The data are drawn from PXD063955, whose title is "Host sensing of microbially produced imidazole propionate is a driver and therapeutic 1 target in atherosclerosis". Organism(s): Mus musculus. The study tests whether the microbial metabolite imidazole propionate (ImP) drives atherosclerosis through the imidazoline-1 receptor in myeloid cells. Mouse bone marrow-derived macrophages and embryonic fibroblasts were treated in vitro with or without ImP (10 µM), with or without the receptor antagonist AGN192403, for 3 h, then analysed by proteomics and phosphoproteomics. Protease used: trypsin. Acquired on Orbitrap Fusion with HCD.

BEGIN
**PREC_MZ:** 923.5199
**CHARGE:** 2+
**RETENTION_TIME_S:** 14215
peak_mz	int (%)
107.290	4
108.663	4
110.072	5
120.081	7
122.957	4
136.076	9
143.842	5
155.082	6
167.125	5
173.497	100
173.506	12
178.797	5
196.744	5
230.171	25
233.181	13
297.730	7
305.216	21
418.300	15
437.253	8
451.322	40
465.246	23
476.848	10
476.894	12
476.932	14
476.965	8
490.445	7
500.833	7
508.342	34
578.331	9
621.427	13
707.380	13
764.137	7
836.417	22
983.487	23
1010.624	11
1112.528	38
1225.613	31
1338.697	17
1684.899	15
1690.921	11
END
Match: (tmtpro)-C(cam)LEEFELLGK(tmtpro) (0.99)
PTMs: a TMTpro tag on the N-terminus, carbamidomethylation on C1 and a TMTpro tag on K10
Molecular formula: C71[13C]14H138N14[15N]4O24S
Precursor mass error: +2.7 ppm
Backbone bonds with an ion: 9 of 9
Measured neutral mass: 1845.025 Da
Peaks accounted for:
  120.081 immonium F
  305.216 tag ion
  437.253 a1
  451.322 y1
  465.246 b1
  508.342 y2
  578.331 b2
  621.427 y3
  707.380 b3
  836.417 b4
  983.487 b5
  1010.624 y6
  1112.528 b6
  1225.613 b7
  1338.697 b8